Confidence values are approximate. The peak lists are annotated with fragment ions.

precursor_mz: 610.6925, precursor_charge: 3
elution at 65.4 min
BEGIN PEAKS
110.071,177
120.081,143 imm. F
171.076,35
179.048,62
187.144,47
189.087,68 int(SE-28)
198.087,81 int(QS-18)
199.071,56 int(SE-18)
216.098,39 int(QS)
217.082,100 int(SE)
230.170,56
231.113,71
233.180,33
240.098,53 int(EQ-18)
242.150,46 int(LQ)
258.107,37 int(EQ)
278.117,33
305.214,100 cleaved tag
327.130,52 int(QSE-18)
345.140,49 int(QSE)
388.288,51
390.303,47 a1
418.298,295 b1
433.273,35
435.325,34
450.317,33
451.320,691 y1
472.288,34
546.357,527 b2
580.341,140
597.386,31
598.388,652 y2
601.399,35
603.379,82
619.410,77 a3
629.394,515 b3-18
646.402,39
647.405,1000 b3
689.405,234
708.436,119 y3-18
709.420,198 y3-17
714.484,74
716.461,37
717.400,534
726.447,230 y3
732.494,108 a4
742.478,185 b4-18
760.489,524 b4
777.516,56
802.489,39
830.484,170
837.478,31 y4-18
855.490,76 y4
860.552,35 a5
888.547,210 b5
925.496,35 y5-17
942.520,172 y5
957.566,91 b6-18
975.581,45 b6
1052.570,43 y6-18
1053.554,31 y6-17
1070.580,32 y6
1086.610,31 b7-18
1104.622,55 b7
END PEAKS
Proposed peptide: (+304.21)-LQTLQSEQFK(+304.21)
Probability correct: 99%
PTMs: a TMTpro tag on the N-terminus and a TMTpro tag on K10 | Chemical formula: C70[13C]14H138N16[15N]4O24 | Share of listed intensity explained: 76% | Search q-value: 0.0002 | Source protein: Leucine-rich repeat transmembrane neuronal protein 4 (Lrrtm4, B4F7C5) | Location: 145-154 | Order not fixed by the main ion series: none

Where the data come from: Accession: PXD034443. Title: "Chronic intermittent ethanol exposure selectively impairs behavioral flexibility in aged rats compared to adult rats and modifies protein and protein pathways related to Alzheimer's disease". The sample comes from Rattus norvegicus. Sample details: material: hippocampus; time: aged (70 weeks old at start); tmt mix: ethanol gavage and water gavage rats; fraction: 9. Protein digestion was performed with trypsin. These spectra were measured on Q Exactive HF.